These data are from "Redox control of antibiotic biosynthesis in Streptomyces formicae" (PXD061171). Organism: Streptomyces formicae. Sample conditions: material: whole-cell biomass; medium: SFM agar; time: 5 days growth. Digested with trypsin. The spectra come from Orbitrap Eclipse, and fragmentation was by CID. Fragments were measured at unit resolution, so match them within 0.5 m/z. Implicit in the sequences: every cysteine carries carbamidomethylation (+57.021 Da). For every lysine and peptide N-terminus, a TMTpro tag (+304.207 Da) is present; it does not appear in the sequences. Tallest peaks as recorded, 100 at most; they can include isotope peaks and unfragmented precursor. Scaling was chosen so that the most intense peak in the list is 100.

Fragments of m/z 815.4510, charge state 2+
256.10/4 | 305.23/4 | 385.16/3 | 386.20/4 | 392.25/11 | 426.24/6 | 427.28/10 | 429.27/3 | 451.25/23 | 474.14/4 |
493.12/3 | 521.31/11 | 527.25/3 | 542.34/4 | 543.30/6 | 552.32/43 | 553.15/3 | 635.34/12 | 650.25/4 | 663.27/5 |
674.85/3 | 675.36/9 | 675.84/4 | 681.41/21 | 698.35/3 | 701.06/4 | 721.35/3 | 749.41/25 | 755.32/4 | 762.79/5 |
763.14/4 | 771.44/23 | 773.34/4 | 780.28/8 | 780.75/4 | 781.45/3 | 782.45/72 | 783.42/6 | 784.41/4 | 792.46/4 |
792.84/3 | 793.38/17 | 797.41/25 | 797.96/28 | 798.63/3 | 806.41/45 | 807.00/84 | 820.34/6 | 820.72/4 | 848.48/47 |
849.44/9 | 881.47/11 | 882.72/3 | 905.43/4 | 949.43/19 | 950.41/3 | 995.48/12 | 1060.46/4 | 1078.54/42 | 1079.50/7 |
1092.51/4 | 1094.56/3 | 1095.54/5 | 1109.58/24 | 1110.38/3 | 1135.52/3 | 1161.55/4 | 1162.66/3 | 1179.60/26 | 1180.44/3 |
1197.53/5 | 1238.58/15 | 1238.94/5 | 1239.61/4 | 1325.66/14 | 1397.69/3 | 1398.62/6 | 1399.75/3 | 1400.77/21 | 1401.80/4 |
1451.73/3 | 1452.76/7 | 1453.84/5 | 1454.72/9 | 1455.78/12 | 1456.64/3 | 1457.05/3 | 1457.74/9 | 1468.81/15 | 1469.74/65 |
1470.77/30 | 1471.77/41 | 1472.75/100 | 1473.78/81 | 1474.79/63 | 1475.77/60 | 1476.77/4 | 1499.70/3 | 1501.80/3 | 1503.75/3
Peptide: SENNVTETK [99%]
Elemental formula: C56[13C]14H118N14[15N]4O25; Error: +0.5 ppm; Bonds covered: 8 of 8; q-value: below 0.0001; Residues the ladder does not order: none
Identified fragments: 392.25 is b1+ | 451.25 is y1+ | 521.31 is b2+ | 552.32 is y2+ | 553.15 is y2+ isotope | 635.34 is b3+ | 681.41 is y3+ | 721.35 is a4+ | 749.41 is b4+ | 782.45 is y4+ | 783.42 is y4+ isotope | 806.41 is precursor-H2O++ | 848.48 is b5+ | 849.44 is b5+ isotope | 881.47 is y5+ | 949.43 is b6+ | 950.41 is b6+ isotope | 995.48 is y6+ | 1060.46 is b7-H2O+ | 1078.54 is b7+ | 1079.50 is b7+ isotope | 1092.51 is y7-NH3+ | 1109.58 is y7+ | 1110.38 is y7+ isotope | 1161.55 is b8-H2O+ | 1179.60 is b8+ | 1180.44 is b8+ isotope | 1238.58 is y8+